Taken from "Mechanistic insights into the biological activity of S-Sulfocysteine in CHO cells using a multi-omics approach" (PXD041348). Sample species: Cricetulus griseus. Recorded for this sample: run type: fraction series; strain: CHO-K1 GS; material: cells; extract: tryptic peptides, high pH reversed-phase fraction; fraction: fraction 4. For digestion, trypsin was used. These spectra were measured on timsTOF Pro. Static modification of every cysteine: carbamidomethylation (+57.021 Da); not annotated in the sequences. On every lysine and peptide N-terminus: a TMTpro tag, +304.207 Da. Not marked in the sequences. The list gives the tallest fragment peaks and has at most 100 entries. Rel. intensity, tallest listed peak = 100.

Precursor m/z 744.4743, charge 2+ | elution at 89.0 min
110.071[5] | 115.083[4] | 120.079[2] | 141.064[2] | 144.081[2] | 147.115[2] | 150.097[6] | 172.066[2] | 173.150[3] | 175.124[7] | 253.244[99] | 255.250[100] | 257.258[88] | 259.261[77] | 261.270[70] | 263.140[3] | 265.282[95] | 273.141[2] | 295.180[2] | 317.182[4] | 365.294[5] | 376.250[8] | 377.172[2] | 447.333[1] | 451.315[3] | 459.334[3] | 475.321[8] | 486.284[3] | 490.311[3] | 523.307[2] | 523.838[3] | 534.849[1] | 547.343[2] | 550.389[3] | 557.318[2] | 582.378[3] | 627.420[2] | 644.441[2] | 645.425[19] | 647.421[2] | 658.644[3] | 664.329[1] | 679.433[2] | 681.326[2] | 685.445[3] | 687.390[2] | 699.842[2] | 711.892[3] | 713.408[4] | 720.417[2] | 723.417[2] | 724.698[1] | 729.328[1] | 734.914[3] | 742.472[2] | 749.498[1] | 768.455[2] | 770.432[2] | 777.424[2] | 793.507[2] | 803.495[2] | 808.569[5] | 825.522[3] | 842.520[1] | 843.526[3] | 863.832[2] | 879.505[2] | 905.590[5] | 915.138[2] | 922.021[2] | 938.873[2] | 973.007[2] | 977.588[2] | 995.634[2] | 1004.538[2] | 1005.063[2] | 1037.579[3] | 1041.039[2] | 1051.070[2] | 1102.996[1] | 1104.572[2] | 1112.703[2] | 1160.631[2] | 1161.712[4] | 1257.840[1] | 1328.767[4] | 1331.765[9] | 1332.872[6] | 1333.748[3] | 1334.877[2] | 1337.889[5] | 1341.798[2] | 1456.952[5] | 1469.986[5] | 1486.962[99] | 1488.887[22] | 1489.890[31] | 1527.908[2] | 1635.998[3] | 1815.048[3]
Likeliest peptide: AVPIGTPPK
Probability: 0.90
PTMs: only the fixed ones
Formula: C57[13C]14H120N12[15N]4O17
Calculated mass: 1486.9368 Da
Precursor mass error: -1.9 ppm
Intensity explained: 6%
Backbone bonds with an ion: 6 of 8
Precursor neutral mass: 1486.934 Da
Stretches of unproven order: P3-I4
Labelled peaks: 451.315 = y(1)+, 645.425 = y(3)+, 803.495 = y(5)+, 1112.703 = y(8)+, 376.250 = b(1)+, 475.321 = b(2)+, 685.445 = b(4)+, 742.472 = b(5)+, 843.526 = b(6)+, 995.634 = y(7)-H2O+, 825.522 = b(6)-H2O+, 447.333 = a(2)+